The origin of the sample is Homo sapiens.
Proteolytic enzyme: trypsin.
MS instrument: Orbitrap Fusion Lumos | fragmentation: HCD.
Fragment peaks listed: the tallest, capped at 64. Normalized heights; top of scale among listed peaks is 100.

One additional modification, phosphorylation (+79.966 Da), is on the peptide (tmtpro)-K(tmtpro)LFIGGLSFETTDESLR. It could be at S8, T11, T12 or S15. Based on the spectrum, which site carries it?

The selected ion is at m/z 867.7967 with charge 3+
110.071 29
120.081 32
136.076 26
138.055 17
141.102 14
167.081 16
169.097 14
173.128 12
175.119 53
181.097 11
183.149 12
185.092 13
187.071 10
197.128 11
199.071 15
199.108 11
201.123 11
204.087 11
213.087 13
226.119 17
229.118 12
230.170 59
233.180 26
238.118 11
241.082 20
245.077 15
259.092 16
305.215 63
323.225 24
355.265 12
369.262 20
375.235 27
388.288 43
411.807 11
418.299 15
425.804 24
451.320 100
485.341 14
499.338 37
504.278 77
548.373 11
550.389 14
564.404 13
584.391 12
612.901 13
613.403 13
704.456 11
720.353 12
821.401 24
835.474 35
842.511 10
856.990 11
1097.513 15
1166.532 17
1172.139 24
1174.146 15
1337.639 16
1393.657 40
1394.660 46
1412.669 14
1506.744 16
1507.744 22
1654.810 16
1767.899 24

The modification sits at S8, so the peptide is (tmtpro)-K(tmtpro)LFIGGLS(ph)FETTDESLR. There is a fit between y7 at 821.401 and y9 at 1097.513 and S8, and none between y7 at 821.401 and y9 at 1097.513 and T11. Localization to S8 is in line with y6 at 720.353, y7 at 821.401 and y9 at 1097.513; localization to T12 is not. On the basis of y3 at 375.235, y4 at 504.278 and y7 at 821.401, the site that fits is S8, not S15.

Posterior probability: 99%
Peak labels: {"imm(F)": 120.081, "y1": 175.119, "whole tag": 305.215, "b1++": 369.262, "y3": 375.235, "b2++": 425.804, "b3++": 499.338, "y4": 504.278, "b5++": 584.391, "b6++": 612.901, "b6++ isotope": 613.403, "y6": 720.353, "y7": 821.401, "y9": 1097.513, "y10-H3PO4": 1166.532, "y13-H3PO4": 1393.657, "y13-H3PO4 isotope": 1394.660, "y14-H3PO4": 1506.744, "y14-H3PO4 isotope": 1507.744}